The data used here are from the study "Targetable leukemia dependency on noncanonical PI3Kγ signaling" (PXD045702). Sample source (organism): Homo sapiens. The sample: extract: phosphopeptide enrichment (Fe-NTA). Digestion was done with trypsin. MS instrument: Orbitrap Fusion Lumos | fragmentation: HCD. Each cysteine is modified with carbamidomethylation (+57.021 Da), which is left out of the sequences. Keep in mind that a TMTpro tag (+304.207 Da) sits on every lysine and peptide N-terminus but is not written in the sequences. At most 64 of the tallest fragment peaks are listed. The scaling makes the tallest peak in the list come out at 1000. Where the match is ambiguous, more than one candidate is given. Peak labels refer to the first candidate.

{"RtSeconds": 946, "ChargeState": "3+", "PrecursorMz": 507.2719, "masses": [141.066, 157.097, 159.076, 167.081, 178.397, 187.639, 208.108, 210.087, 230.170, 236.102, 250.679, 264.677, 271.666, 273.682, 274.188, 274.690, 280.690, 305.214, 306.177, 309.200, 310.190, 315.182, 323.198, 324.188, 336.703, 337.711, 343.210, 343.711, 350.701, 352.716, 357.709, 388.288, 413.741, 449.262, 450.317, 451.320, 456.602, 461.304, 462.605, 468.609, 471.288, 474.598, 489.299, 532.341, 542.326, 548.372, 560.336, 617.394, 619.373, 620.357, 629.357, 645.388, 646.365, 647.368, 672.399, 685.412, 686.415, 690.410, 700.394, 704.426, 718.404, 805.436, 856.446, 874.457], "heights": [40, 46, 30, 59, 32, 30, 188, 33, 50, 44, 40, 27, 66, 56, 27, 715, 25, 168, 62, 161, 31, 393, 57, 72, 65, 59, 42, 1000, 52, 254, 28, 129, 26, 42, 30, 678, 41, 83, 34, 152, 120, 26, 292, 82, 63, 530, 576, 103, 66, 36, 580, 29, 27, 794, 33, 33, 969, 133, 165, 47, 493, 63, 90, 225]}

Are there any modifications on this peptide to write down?
Yes, it is modified: phosphorylation on S7.

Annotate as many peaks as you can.
ion	m/z
y1	451.320
y2	548.372
y2^2+	274.690
b2	489.299
b3	560.336
b4	647.368
b5	718.404
b6	805.436
y3-H3PO4	617.394
y3-H3PO4^2+	309.200
y4-H3PO4	704.426
y4-H3PO4^2+	352.716
b2-H2O	471.288
b3-H2O	542.326
b4-H2O	629.357
b5-H2O	700.394
b7-H3PO4	874.457
a2	461.304
a3	532.341
a4	619.373
a5	690.410
internal SA-H2O	141.066
internal SA	159.076
whole tag	305.214

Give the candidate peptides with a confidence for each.
PSASASS[Phospho]PK [99%]

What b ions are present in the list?
b2, b3, b4, b5 and b6.

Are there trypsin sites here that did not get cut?
Missed cleavages: none.